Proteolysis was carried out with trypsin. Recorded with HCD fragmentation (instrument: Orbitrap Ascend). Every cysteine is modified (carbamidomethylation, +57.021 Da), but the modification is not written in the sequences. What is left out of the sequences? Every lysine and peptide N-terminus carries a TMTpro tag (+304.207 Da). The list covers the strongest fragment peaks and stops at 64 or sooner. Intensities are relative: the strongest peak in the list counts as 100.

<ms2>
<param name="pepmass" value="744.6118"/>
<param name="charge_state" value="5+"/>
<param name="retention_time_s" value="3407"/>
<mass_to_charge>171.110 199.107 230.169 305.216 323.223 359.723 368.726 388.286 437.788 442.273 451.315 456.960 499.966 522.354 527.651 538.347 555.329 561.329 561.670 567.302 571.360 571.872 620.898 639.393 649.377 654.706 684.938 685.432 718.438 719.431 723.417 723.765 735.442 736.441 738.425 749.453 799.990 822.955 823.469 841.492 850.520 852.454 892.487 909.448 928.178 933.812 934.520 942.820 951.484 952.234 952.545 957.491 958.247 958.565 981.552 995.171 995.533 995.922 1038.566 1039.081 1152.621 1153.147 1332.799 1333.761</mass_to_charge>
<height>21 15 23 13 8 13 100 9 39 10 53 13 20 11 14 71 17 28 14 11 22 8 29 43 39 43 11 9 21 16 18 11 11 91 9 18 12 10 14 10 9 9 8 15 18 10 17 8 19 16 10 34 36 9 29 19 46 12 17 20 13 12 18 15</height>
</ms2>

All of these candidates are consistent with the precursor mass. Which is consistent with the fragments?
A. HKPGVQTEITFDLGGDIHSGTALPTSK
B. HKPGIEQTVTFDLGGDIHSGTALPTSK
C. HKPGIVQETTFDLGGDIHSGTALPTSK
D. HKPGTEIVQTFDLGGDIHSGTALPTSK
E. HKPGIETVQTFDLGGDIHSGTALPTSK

The peptide is HKPGIVQETTFDLGGDIHSGTALPTSK (C). Compare the matched b and y ions: 13 for A, 14 for B, 19 for C, 13 for D and 14 for E.

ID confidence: confident, 99%
Fragment ions:
| m/z | ion |
|---|---|
| 368.726 | y4^2 |
| 736.441 | y4 |
| 538.347 | y2 |
| 451.315 | y1 |
| 654.706 | b12^3 |
| 639.393 | y3 |
| 437.788 | b2^2 |
| 957.491 | b22^3 |
| 620.898 | b6^2 |
| 981.552 | b12^2 |
| 571.360 | b5^2 |
| 718.438 | y4-18 |
| 171.110 | internal GI |
| 499.966 | b8^3 |
| 749.453 | b8^2 |
| 719.431 | y4-17 |
| 199.107 | internal PT |
| 456.960 | b7^3 |
| 359.723 | y4-18^2 |
| 1152.621 | b16^2 |
| 799.990 | b9^2 |
| 684.938 | b7^2 |
| 933.812 | b21^3 |
| 822.955 | y14^2 |
| 442.273 | b1 |
| 841.492 | b10-18^2 |
| 850.520 | b10^2 |